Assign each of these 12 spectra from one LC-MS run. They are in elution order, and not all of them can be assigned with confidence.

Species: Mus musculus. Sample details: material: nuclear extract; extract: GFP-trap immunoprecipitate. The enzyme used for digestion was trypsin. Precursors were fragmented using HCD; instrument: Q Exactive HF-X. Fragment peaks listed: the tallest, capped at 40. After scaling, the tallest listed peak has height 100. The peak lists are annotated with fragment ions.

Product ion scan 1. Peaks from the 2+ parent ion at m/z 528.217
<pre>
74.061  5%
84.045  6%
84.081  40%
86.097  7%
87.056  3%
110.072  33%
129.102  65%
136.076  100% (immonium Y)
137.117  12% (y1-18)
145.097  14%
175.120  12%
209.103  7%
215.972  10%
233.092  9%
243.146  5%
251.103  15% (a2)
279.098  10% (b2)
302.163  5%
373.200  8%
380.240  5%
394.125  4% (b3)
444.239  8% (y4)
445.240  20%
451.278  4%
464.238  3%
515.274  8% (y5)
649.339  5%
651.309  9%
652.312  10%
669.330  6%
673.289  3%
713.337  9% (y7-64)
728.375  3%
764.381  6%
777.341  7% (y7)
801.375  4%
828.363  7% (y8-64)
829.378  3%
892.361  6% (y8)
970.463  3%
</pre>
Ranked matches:
1. YDDM[+15.9949]ASAMK[+8.0142] (prob. 0.45)
2. YDDMASAM[+15.9949]K[+8.0142] (prob. 0.35)
The fragments leave the site open.
Measured neutral mass: 1054.419 Da

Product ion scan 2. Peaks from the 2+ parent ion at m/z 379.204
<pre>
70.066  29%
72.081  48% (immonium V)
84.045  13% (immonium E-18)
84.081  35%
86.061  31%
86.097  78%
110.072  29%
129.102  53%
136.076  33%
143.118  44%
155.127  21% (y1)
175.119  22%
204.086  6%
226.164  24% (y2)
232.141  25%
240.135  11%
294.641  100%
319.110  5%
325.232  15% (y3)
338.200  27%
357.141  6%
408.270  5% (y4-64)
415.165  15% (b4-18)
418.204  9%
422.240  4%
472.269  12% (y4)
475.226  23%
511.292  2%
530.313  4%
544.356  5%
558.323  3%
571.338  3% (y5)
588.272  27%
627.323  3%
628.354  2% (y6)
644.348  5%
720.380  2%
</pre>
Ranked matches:
1. EGVM[+15.9949]VAK[+8.0142] (prob. 0.95)
Modifications: oxidation on M4 and a heavy SILAC label on K7
Intensity explained: 20%
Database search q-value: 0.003
Measured neutral mass: 756.393 Da

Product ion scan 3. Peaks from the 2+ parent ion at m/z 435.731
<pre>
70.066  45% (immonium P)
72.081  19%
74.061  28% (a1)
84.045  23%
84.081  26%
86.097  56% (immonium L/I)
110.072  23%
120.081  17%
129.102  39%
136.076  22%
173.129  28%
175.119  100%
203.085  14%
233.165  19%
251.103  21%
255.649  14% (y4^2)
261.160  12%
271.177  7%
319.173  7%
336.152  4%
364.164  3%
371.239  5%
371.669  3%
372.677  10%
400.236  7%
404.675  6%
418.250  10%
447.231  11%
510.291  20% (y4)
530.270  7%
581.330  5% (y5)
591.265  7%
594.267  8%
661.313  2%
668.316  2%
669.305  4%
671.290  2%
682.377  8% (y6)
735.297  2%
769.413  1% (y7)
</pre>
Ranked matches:
1. TSTAPLDR[+10.0083] (prob. 0.70)
Measured neutral mass: 869.447 Da

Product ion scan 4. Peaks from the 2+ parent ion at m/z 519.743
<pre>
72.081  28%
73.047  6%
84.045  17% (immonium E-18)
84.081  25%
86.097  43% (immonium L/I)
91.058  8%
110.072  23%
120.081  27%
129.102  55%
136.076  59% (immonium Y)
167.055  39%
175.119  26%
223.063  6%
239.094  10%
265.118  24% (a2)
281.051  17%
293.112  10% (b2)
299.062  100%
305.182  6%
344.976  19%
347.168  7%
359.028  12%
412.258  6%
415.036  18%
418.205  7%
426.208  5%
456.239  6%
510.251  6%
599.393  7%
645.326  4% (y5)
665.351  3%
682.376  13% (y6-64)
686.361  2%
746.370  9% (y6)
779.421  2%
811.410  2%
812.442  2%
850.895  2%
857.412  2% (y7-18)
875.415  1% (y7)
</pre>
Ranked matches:
1. YETELAM[+15.9949]R[+10.0083] (prob. 0.30)
Measured neutral mass: 1037.471 Da

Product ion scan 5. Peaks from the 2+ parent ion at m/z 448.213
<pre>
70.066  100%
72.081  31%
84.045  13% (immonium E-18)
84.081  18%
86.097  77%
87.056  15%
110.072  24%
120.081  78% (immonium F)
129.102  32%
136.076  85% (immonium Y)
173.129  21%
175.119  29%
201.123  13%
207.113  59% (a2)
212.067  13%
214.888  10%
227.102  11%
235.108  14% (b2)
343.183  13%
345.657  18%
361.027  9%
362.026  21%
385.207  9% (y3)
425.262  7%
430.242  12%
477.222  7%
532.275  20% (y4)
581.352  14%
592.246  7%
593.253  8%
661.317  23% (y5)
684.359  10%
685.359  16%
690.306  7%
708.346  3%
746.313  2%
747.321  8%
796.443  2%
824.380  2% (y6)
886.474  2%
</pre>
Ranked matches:
1. AYEFAER[+10.0083] (prob. 0.75)
Measured neutral mass: 894.411 Da

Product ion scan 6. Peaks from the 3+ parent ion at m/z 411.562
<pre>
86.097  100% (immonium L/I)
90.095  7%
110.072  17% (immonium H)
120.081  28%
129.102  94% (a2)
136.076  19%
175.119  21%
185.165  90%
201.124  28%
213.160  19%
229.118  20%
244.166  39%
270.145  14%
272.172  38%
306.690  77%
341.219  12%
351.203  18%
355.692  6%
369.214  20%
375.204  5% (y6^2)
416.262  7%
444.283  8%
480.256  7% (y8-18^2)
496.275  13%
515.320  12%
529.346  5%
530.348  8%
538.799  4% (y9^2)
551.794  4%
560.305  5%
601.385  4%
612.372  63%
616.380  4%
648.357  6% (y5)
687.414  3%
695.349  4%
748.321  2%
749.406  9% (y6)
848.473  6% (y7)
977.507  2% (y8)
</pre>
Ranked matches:
1. GVVEVTHDLQK[+8.0142] (prob. 0.55)
Measured neutral mass: 1231.664 Da

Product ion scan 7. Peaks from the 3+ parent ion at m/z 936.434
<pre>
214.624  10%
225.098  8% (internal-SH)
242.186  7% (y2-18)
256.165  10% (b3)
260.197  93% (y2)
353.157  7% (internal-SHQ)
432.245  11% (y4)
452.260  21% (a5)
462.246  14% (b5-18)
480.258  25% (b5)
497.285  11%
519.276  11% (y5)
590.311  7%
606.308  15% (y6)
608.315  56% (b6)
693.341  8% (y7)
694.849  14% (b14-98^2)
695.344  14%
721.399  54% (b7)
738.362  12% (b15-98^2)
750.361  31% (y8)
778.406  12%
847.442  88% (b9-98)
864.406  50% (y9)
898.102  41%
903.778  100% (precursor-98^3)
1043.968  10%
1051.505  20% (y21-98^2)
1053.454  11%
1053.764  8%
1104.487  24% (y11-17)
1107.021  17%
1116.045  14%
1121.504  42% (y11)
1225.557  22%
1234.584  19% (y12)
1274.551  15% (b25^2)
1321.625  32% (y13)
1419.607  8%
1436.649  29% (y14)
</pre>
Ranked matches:
1. AALSHQLGS[+79.9663]PSNKDSLQENGSSSGDLK (prob. 0.90)
2. AALSHQLGSPS[+79.9663]NKDSLQENGSSSGDLK (prob. 0.05)
The fragments leave the site open.
Modifications: phosphorylation on S9
Intensity explained: 82%
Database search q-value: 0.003
Measured neutral mass: 2806.280 Da

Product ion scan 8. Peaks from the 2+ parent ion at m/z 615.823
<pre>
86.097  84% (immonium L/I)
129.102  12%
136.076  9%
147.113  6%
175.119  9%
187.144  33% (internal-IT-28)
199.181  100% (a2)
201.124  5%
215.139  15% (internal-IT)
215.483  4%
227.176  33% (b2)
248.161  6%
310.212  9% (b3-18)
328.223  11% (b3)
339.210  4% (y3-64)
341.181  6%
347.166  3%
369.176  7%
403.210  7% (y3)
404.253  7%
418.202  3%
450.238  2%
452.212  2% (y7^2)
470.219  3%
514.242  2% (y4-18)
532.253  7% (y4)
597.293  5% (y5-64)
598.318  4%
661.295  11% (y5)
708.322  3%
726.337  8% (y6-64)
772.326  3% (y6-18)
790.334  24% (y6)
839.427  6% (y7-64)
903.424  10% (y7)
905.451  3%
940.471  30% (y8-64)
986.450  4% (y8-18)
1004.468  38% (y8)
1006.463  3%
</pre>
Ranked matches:
1. LITLEEEM[+15.9949]TK[+8.0142] (prob. 0.99)
Modifications: oxidation on M8 and a heavy SILAC label on K10
Intensity explained: 83%
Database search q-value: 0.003
Measured neutral mass: 1229.631 Da

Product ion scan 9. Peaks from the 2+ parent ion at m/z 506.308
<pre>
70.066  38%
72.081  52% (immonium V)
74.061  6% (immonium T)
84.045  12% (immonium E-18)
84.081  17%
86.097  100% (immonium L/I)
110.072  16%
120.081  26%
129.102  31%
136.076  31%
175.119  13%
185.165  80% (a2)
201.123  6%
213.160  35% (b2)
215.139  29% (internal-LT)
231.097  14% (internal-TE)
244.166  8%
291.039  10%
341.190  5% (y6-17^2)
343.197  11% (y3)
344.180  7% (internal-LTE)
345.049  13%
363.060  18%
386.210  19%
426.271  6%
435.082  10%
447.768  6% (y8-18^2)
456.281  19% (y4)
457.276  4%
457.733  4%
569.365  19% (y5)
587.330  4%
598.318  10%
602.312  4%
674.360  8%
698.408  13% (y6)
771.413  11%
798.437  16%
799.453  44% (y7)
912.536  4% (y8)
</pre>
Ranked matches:
1. VLTEIIASR[+10.0083] (prob. 0.99)
Modifications: a heavy SILAC label on R9
Intensity explained: 59%
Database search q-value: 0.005
Measured neutral mass: 1010.601 Da

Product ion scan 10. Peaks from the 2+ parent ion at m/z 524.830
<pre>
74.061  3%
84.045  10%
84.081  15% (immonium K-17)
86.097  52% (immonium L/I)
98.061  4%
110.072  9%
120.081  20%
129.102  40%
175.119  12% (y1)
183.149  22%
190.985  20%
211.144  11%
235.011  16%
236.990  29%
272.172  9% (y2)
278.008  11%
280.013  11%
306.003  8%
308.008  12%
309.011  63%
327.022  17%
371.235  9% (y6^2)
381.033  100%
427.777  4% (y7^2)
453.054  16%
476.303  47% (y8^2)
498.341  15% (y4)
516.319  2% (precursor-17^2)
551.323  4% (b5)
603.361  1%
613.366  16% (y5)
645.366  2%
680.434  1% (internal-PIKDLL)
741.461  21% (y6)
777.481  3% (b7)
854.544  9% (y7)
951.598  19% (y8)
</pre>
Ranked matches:
1. PPIKDLLPR (prob. 0.99)
Modifications: none
Intensity explained: 36%
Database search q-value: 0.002
Measured neutral mass: 1047.645 Da

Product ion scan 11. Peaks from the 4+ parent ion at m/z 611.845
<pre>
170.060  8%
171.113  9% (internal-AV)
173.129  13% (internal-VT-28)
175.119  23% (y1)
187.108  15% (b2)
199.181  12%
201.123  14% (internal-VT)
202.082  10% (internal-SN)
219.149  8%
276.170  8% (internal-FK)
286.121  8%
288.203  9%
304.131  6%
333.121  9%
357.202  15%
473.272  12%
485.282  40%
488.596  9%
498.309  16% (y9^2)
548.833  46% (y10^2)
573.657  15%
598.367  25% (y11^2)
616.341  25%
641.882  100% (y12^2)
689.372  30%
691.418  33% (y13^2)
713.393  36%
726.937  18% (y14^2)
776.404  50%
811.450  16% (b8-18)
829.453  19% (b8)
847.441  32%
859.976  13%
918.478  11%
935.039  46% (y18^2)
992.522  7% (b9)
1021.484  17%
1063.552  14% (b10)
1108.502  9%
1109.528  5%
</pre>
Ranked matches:
1. VSNFKPGVYAVSVTGRLPQGIVR (prob. 0.90)
Modifications: none
Intensity explained: 53%
Measured neutral mass: 2443.351 Da

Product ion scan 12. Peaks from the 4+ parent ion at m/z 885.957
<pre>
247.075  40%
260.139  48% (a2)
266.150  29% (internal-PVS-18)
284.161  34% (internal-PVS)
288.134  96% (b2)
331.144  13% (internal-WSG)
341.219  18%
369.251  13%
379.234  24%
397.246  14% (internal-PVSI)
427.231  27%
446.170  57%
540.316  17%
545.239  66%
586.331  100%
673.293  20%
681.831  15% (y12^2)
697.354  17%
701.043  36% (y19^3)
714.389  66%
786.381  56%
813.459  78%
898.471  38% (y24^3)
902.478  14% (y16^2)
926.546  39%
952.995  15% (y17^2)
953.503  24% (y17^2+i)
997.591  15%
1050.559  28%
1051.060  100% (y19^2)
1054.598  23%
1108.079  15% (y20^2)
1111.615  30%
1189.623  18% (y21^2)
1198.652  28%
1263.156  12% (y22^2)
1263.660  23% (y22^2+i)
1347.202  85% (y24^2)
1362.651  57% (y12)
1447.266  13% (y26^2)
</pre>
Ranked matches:
1. TWYPVSIPAFYNPVTSLLKPVGEKDTWSGMR via the M+1 peak (prob. 0.90)
Modifications: none
Intensity explained: 48%
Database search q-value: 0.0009
Measured neutral mass: 3539.799 Da (M+1 peak)